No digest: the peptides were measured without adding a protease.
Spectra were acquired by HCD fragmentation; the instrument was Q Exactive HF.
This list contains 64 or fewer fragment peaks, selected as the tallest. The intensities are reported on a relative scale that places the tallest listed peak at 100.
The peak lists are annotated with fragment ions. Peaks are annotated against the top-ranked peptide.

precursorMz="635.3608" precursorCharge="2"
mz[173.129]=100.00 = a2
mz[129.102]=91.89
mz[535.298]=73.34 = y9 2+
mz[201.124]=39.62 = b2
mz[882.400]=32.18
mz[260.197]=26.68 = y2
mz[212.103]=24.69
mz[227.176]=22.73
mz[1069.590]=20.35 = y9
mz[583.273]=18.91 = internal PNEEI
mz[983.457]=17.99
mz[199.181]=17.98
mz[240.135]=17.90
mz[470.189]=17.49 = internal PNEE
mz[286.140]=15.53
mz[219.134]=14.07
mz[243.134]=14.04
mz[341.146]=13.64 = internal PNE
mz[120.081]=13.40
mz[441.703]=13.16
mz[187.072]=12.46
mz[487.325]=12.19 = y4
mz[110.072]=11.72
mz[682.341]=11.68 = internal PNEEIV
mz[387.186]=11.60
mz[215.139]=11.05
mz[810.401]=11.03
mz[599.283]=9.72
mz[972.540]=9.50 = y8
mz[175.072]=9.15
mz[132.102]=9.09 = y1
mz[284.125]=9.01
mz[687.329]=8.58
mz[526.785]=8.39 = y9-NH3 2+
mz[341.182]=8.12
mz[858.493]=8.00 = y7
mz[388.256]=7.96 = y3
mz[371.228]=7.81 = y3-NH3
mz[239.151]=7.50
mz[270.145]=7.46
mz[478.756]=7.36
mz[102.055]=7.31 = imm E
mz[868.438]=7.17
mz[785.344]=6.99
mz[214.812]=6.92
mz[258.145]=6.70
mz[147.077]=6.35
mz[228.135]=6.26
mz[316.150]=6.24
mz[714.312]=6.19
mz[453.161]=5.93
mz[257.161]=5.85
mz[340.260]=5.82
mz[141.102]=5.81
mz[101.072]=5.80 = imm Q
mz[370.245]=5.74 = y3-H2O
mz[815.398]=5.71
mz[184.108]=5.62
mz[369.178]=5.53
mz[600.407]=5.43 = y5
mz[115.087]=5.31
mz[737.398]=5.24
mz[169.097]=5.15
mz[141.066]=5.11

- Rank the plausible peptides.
  SLPNEEIVQKI
Confidence in the match: confident

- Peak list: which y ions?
  y1, y2, y3, y4, y5, y7, y8 and y9.

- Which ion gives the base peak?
  m/z 173.129, ion a2, the first 2 residues (SL), charge 1+, minus CO.

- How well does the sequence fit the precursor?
  Compared with the calculated m/z (635.3561), the error amounts to +7.4 ppm.

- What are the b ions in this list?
  b2.